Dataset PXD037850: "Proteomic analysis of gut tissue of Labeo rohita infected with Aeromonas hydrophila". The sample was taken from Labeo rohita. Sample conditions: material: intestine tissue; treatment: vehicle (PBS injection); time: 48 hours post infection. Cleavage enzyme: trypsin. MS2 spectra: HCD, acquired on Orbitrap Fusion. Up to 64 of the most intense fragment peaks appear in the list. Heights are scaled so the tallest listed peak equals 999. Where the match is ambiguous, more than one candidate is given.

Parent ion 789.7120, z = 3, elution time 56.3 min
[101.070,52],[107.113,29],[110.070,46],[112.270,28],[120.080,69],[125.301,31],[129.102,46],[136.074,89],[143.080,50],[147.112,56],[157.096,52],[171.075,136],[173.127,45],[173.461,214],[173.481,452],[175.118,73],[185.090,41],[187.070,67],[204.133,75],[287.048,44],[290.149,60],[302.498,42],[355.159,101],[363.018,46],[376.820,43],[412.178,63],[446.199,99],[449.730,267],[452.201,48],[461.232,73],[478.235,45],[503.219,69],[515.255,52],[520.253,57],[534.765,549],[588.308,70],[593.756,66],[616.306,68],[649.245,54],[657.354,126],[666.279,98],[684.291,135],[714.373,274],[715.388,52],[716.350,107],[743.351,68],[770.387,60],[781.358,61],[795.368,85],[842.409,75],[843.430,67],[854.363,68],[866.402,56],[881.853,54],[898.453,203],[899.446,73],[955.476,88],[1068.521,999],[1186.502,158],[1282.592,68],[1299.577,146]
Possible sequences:
* GEQGPSGAP(+15.99)GFQGLP(+15.99)GP(+15.99)AGPVGEAGK (40%)
* another sequence or form (60%)
Neutral mass: 2366.114 Da
Interpreted peaks: {"y1": 147.11, "y2": 204.13, "y5": 461.23, "y7": 657.35, "y8": 714.37, "y10": 898.45, "y10 2+": 449.73, "y11": 955.48, "y11 2+": 478.24, "y12": 1068.52, "y12 2+": 534.77, "y18 2+": 842.41, "b2": 187.07, "b8": 684.29, "b10": 854.36, "b13": 1186.50, "b14": 1299.58, "y1-H2O": 129.10, "b8-H2O": 666.28, "internal P(+15.99)G-CO": 143.08, "internal VG": 157.10, "internal P(+15.99)G": 171.08, "internal PS": 185.09, "internal P(+15.99)GP(+15.99)A": 355.16, "internal EQGP": 412.18, "internal P(+15.99)GFQ": 446.20, "internal P(+15.99)GFQG": 503.22, "internal P(+15.99)GFQGL": 616.31, "imm(Q)": 101.07, "imm(F)": 120.08}